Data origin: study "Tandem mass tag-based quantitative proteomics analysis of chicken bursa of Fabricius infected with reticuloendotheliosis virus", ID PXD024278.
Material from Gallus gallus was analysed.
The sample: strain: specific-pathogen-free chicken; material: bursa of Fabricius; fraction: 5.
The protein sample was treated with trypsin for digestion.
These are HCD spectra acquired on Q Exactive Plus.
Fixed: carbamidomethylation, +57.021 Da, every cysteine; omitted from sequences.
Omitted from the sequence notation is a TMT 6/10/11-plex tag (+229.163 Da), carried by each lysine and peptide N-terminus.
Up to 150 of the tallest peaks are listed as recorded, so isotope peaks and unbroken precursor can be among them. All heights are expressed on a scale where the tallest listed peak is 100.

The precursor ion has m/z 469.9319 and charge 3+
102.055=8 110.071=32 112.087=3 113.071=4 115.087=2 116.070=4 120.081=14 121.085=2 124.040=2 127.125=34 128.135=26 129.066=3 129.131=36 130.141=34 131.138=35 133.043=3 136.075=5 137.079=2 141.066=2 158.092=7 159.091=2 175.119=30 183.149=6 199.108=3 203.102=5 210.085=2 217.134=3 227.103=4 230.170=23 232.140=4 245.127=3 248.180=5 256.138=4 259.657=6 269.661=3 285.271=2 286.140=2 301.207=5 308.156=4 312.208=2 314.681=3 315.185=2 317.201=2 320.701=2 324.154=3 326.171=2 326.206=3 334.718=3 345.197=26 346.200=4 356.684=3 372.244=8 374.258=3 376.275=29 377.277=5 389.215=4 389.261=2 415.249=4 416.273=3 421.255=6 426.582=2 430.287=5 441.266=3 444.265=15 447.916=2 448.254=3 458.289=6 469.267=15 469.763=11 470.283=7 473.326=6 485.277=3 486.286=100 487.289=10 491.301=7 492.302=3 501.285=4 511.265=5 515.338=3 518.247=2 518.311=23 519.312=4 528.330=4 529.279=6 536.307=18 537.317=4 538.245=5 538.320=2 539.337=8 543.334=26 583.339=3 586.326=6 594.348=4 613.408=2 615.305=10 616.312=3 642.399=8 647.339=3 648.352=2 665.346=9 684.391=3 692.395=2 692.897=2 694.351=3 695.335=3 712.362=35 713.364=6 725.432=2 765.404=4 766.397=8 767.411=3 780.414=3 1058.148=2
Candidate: AANPIPPEVDR (very strong)
Modified residues: only the fixed ones; Precursor mass error: +1.3 ppm; Explained intensity: 48%; Cleavages seen: 8 of 10; Protein match: inorganic diphosphatase (PPA1, A0A8V0ZLD1); Organism: Gallus gallus; Neutral mass: 1406.774 Da; Residues the ladder does not order: P7-E8, V9-D10
What each peak is:
| m/z | ion |
|---|---|
| 102.055 | immonium E |
| 112.087 | immonium R-NH3 |
| 127.125 | reporter ion |
| 128.135 | reporter ion |
| 129.131 | reporter ion |
| 130.141 | reporter ion |
| 131.138 | reporter ion |
| 158.092 | y1-NH3 |
| 175.119 | y1 |
| 230.170 | tag ion |
| 301.207 | b1 |
| 308.156 | y5²⁺ |
| 324.154 | internal PPE |
| 326.171 | internal PEV |
| 356.684 | y6²⁺ |
| 372.244 | b2 |
| 389.215 | y3 |
| 458.289 | a3 |
| 486.286 | b3 |
| 487.289 | b3 iso1 |
| 583.339 | b4 |
| 615.305 | y5 |
| 616.312 | y5 iso1 |
| 694.351 | y6-H2O |
| 695.335 | y6-NH3 |
| 712.362 | y6 |
| 713.364 | y6 iso1 |